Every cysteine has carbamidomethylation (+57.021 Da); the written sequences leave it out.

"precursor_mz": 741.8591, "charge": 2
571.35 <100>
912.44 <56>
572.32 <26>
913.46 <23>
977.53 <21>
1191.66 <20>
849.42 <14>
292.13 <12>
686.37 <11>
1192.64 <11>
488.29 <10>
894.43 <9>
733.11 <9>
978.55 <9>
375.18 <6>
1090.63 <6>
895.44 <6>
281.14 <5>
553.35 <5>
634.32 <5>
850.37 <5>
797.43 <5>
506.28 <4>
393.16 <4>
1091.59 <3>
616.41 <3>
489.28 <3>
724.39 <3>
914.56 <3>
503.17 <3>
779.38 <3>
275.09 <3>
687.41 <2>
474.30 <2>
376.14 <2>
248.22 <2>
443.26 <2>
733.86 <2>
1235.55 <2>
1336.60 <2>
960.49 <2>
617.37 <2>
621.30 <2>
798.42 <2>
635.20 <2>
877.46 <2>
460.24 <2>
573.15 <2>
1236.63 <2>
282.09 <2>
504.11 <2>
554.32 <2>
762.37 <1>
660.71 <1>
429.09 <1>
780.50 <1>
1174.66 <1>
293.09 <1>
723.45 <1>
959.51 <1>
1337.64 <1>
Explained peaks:
248.22 → y2
474.30 → y4
571.35 → y5
686.37 → y6
849.42 → y7
977.53 → y8
1090.63 → y9
1191.66 → y10
292.13 → b2
393.16 → b3
506.28 → b4
634.32 → b5
797.43 → b6
912.44 → b7
1235.55 → b10
1336.60 → b11
553.35 → y5-H2O
959.51 → y8-H2O
275.09 → b2-NH3
375.18 → b3-H2O
488.29 → b4-H2O
616.41 → b5-H2O
779.38 → b6-H2O
894.43 → b7-H2O
733.11 → parent-H2O^2+
572.32 → y5 isotope
635.20 → b5 isotope
687.41 → y6 isotope
780.50 → b6-H2O isotope
798.42 → b6 isotope
850.37 → y7 isotope
913.46 → b7 isotope
978.55 → y8 isotope
1091.59 → y9 isotope
1192.64 → y10 isotope
1236.63 → b10 isotope
1337.64 → b11 isotope
Candidate peptides: {"YQTIQYDPPETK": 0.99}
Monoisotopic mass: 1481.7038 Da
Precursor mass error: -0.1 ppm
Explained intensity: 88%
Bonds covered: 9 of 11
Protein match: SWI/SNF chromatin-remodeling complex subunit SNF5 (SNF5, P18480)
Location: 309-320
Taxon: Saccharomyces cerevisiae
Order taken from the database: Y1-Q2, P9-E10

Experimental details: The sample under study is from Saccharomyces cerevisiae. Conditions of this sample: material: Snf2-GFP affinity purification; extract: GFP nanobody pull-down, in-gel trypsin digest. The peptides result from digestion with trypsin. Instrument | Orbitrap Fusion. Low-resolution MS/MS; allow 0.5 m/z on fragment masses.